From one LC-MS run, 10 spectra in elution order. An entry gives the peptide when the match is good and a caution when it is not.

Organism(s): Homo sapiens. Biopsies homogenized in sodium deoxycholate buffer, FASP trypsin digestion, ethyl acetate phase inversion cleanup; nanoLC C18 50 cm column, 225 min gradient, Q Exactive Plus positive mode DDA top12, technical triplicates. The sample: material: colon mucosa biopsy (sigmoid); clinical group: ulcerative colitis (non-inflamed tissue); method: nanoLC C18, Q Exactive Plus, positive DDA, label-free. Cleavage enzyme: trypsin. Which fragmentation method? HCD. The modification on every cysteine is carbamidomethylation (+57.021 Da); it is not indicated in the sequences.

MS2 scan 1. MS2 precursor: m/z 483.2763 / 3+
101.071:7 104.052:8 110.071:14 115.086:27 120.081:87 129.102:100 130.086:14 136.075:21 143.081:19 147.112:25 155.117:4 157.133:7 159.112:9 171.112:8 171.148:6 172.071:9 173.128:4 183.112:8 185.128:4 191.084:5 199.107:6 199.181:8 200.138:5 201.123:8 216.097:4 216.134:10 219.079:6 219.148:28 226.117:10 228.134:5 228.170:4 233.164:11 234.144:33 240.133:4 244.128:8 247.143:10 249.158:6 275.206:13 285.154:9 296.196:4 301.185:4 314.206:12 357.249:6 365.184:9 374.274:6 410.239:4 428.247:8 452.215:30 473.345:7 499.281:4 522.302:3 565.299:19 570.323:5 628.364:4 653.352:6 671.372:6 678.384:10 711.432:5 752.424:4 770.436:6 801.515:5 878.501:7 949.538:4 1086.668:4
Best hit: AALDKATVLLSMSK
Est. probability: 99%
Precursor mass error: -3.1 ppm; Matched intensity: 49%; Taxon: Homo sapiens
Fragment matches: 104.05 -> imm M | 115.09 -> a2 | 129.10 -> y1-H2O | 130.09 -> y1-NH3 | 143.08 -> b2 | 147.11 -> y1 | 216.13 -> y2-H2O | 228.17 -> a3 | 234.14 -> y2 | 296.20 -> internal-TVL-H2O | 301.19 -> internal-KAT | 314.21 -> internal-TVL | 365.18 -> y3 | 428.25 -> internal-ALDK | 452.22 -> y4 | 499.28 -> b5 | 565.30 -> y5 | 570.32 -> b6 | 671.37 -> b7 | 678.38 -> y6 | 752.42 -> b8-H2O | 770.44 -> b8 | 878.50 -> y8 | 949.54 -> y9

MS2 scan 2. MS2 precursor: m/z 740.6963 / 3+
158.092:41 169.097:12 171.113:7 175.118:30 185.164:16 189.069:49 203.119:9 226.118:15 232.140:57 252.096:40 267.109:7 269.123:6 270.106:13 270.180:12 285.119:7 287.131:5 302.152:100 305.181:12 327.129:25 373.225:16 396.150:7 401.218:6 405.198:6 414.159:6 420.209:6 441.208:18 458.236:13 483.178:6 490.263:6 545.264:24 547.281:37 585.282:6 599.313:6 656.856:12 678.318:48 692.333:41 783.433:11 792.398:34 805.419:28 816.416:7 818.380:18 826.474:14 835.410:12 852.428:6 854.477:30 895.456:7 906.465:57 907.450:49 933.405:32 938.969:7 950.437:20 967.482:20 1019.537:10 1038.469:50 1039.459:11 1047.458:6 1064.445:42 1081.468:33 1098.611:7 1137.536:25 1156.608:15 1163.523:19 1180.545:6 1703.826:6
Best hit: (carb)-SRGSSAGFDRHITIFSPEGR
Est. probability: 99%
Precursor mass error: -7.2 ppm; Matched intensity: 30%; Taxon: Homo sapiens
Fragment matches: 158.09 -> y1-NH3 | 175.12 -> y1 | 232.14 -> y2 | 441.21 -> y4-NH3 | 458.24 -> y4 | 545.26 -> y5 | 656.86 -> y11++ | 692.33 -> y6 | 805.42 -> y7 | 816.42 -> y14++ | 895.46 -> y16++ | 906.47 -> y8 | 938.97 -> y17++ | 967.48 -> y18++ | 1019.54 -> y9 | 1047.46 -> b10-NH3 | 1156.61 -> y10

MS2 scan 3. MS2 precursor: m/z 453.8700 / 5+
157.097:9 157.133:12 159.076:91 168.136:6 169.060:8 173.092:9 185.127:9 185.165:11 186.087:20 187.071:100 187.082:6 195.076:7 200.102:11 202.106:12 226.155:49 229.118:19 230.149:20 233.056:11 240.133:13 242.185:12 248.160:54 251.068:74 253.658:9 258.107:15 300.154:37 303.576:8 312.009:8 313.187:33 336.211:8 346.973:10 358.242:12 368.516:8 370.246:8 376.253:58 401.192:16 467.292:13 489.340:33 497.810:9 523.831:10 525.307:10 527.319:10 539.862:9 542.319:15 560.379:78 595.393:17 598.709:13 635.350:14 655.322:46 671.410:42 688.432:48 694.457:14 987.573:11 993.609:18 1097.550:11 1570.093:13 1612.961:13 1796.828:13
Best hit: VGEANPKLQKVLDALQAIKTK isolated at M+1
Est. probability: 55%
Not ruled out: VGEAN(deam)PKLQKVLDALQAIKTK, 20%; VGEANPKLQ(deam)KVLDALQAIKTK, 10%
Taxon: Homo sapiens
Fragment matches (best match): 157.10 -> b2 | 230.15 -> y6+++ | 248.16 -> y2 | 258.11 -> internal-GEA | 300.15 -> internal-LDA | 313.19 -> internal-ALQ | 336.21 -> y6-NH3++ | 358.24 -> y3-H2O | 370.25 -> internal-KLQ | 376.25 -> y3 | 467.29 -> internal-PKLQ | 489.34 -> y4 | 542.32 -> y10-NH3++ | 560.38 -> y5 | 595.39 -> internal-PKLQK | 598.71 -> y16+++ | 671.41 -> y6-NH3 | 688.43 -> y6 | 694.46 -> internal-PKLQKV | 987.57 -> y9

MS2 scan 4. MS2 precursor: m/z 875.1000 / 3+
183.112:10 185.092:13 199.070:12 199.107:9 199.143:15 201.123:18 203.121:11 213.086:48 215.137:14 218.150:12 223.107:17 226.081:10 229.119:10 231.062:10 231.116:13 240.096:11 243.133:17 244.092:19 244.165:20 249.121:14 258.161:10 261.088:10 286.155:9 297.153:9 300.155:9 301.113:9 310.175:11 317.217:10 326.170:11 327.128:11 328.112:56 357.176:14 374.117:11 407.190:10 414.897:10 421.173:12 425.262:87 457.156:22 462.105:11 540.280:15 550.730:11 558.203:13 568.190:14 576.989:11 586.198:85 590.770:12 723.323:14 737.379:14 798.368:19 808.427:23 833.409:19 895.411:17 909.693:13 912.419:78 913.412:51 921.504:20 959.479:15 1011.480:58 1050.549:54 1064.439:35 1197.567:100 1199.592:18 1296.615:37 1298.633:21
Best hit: GIWHNDNKTFLVWVNEEDHLR isolated at M+1
Est. probability: 90%
Matched intensity: 31%; Taxon: Homo sapiens
Fragment matches: 326.17 -> y5-H2O++ | 374.12 -> internal-EED | 425.26 -> y3 | 540.28 -> y4 | 590.77 -> y9-NH3++ | 723.32 -> b6 | 798.37 -> y6 | 912.42 -> y7 | 1011.48 -> y8 | 1197.57 -> y9 | 1296.62 -> y10
Probable co-eluting peptide: PDDEEIELAYEQVAK, 2+, precursor 874.91. Ions: 213.09 -> b2 | 218.15 -> y2 | 317.22 -> y3 | 328.11 -> b3 | 457.16 -> b4 | 586.20 -> b5 | 737.38 -> y6 | 921.50 -> y8 | 1050.55 -> y9

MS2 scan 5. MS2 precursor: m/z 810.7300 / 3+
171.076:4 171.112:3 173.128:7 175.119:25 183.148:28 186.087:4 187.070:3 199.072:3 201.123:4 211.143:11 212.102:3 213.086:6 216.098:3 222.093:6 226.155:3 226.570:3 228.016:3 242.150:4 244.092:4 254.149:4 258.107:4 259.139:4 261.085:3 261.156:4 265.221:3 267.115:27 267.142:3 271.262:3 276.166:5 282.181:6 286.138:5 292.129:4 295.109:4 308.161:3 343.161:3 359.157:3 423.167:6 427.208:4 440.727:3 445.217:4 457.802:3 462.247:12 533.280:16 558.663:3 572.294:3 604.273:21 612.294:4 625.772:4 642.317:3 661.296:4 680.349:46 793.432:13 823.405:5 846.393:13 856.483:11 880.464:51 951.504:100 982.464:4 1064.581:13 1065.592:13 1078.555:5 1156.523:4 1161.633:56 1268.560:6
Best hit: MYQKGQETSTNPIASIFAWTR isolated at M+1
Est. probability: 70%
Not ruled out: MYQKGQETSTN(deam)PIASIFAWTR, 10%; MYQKGQ(deam)ETSTNPIASIFAWTR, 5%
Taxon: Homo sapiens
Fragment matches (best match): 173.13 -> internal-SI-CO | 175.12 -> y1 | 183.15 -> internal-PI-CO | 186.09 -> internal-GQ | 201.12 -> internal-SI | 211.14 -> internal-PI | 212.10 -> internal-NP | 216.10 -> internal-TN | 258.11 -> internal-QE | 259.14 -> y2-NH3 | 261.16 -> internal-IF | 267.12 -> a2 | 267.14 -> y4++ | 276.17 -> y2 | 282.18 -> internal-PIA | 292.13 -> internal-YQ | 295.11 -> b2 | 359.16 -> internal-QET | 423.17 -> b3 | 445.22 -> y3-NH3 | 462.25 -> y3 | 533.28 -> y4 | 625.77 -> b11-H2O++ | 680.35 -> y5 | 793.43 -> y6 | 880.46 -> y7 | 951.50 -> y8 | 1064.58 -> y9 | 1065.59 -> y9 M+1 | 1161.63 -> y10 | 1268.56 -> b11

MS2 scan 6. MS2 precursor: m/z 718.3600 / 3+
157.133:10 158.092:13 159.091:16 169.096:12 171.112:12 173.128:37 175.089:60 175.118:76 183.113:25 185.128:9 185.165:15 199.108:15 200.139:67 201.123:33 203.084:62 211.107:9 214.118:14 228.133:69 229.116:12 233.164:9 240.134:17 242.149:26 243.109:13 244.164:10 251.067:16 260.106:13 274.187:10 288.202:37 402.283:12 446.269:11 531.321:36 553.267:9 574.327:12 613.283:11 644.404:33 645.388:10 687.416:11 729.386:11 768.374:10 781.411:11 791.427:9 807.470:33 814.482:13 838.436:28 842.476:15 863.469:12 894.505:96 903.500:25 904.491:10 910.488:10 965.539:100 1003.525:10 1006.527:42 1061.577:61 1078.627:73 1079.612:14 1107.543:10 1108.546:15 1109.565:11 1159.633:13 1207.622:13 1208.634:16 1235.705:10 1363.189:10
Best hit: MAMQN(deam)LNDRLASYLEKVR
Est. probability: 35%
Not ruled out: MAMQ(deam)NLNDRLASYLEKVR, 25%; MAMQNLNDR(cit)LASYLEKVR, 15%; MAMQNLN(deam)DRLASYLEKVR, 10%
The doubt is over which residue is modified.
Taxon: Homo sapiens
Fragment matches (best match): 158.09 -> y1-NH3 | 175.09 -> a2 | 175.12 -> y1 | 203.08 -> b2 | 274.19 -> y2 | 402.28 -> y3 | 531.32 -> y4 | 644.40 -> y5 | 807.47 -> y6 | 894.51 -> y7 | 910.49 -> y15++ | 965.54 -> y8 | 1078.63 -> y9

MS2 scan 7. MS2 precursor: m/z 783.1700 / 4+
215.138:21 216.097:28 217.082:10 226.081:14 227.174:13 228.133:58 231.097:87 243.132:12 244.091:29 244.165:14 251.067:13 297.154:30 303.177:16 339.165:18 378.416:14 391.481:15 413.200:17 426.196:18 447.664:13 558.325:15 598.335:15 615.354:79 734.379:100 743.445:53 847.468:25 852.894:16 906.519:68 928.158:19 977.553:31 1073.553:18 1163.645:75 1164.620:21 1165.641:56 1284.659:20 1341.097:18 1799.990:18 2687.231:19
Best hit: NVTELNEPLSNEERNLLSVAYKNVVGAR isolated at M+1
Est. probability: 30%
Not ruled out: NVTELNEPLSNEERN(deam)LLSVAYKNVVGAR, 15%; NVTELNEPLSN(deam)EERNLLSVAYKNVVGAR, 10%
Fragment matches (best match): 228.13 -> internal-VGA | 297.15 -> b3-H2O | 303.18 -> y3 | 426.20 -> b4-H2O | 598.34 -> y6-NH3 | 615.35 -> y6 | 743.45 -> y7 | 906.52 -> y8 | 977.55 -> y9 | 1163.65 -> y11

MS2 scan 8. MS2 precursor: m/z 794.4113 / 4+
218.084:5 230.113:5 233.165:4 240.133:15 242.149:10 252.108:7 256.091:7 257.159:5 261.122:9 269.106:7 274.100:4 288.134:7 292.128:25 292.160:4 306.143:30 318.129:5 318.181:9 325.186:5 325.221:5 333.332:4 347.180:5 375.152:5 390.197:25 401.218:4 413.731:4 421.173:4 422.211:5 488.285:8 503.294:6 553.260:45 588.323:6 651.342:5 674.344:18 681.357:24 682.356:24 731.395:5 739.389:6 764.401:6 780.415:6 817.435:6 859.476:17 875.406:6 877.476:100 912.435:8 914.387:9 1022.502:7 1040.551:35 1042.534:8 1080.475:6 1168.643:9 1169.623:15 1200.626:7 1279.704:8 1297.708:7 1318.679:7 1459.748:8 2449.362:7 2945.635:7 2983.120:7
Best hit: TDTGFLQTLGHNLFGIYQKYPVKYGEGK
Est. probability: 90%
Precursor mass error: -0.8 ppm; Matched intensity: 64%; Taxon: Homo sapiens
Fragment matches: 230.11 -> internal-QT | 242.15 -> internal-LQ | 252.11 -> internal-HN | 256.09 -> internal-DTG-H2O | 257.16 -> internal-QK | 261.12 -> internal-YP | 274.10 -> internal-DTG | 288.13 -> internal-TGF-H2O | 292.13 -> internal-YQ | 306.14 -> internal-TGF | 318.13 -> b3 | 318.18 -> internal-GFL | 325.22 -> internal-PVK | 375.15 -> b4 | 390.20 -> y4 | 421.17 -> internal-DTGF | 422.21 -> internal-LGHN | 488.29 -> internal-KYPV | 553.26 -> y5 | 681.36 -> y6 | 780.42 -> y7 | 859.48 -> y8-H2O | 877.48 -> y8 | 1040.55 -> y9 | 1168.64 -> y10 | 1318.68 -> y23-NH3++ | 1459.75 -> y12

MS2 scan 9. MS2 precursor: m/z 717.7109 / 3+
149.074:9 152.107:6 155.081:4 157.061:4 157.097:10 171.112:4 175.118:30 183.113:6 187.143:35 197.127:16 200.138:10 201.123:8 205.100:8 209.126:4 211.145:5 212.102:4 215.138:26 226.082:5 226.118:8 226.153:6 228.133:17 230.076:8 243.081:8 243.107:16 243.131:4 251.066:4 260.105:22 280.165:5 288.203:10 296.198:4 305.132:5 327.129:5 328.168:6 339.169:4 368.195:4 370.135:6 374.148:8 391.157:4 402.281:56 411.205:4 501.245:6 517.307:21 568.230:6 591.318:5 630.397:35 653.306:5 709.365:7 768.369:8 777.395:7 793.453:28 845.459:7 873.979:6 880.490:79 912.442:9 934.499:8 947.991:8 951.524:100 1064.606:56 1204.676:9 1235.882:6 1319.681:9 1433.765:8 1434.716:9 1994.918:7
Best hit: ITMQNLNDR(cit)LASYLDKVR
Est. probability: 25%
Not ruled out: ITMQN(deam)LNDRLASYLDKVR, 20%; LTMQN(deam)LNDRLASYLDKVR, 20%; ITMQ(deam)NLNDRLASYLDKVR, 15%
Fragment matches (best match): 175.12 -> y1 | 187.14 -> a2 | 197.13 -> b2-H2O | 200.14 -> internal-NL-CO | 215.14 -> b2 | 228.13 -> internal-NL | 230.08 -> internal-ND | 243.11 -> internal-QN | 260.11 -> internal-MQ | 328.17 -> b3-H2O | 374.15 -> internal-MQN | 402.28 -> y3 | 517.31 -> y4 | 630.40 -> y5 | 793.45 -> y6 | 880.49 -> y7 | 934.50 -> y8-NH3 | 951.52 -> y8 | 1064.61 -> y9 | 1204.68 -> y10-NH3 | 1319.68 -> y11-NH3

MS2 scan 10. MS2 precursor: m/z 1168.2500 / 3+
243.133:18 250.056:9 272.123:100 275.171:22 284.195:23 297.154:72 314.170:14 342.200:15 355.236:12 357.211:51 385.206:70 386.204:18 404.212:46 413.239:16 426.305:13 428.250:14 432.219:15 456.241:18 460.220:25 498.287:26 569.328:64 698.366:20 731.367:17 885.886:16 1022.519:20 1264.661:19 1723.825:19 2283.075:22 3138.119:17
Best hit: DVGILALEVYFPAQYVDQTDLEKYNNVEAGK isolated at M+1
Est. probability: 80%
Not ruled out: DVGILALEVYFPAQ(deam)YVDQTDLEKYNNVEAGK, 5%
A deamidated peptide is hard to tell from a heavier isotope of the unmodified one.
Taxon: Homo sapiens
Fragment matches (best match): 243.13 -> internal-LE | 272.12 -> b3 | 275.17 -> y3 | 284.20 -> internal-GIL | 297.15 -> internal-PAQ | 314.17 -> internal-ALE | 342.20 -> internal-LEV | 355.24 -> internal-GILA | 357.21 -> a4 | 385.21 -> b4 | 386.20 -> y4-H2O | 404.21 -> y4 | 413.24 -> internal-ALEV | 460.22 -> internal-PAQY | 498.29 -> b5 | 569.33 -> b6 | 731.37 -> y7 | 1022.52 -> y9 | 1264.66 -> y11 | 1723.83 -> y15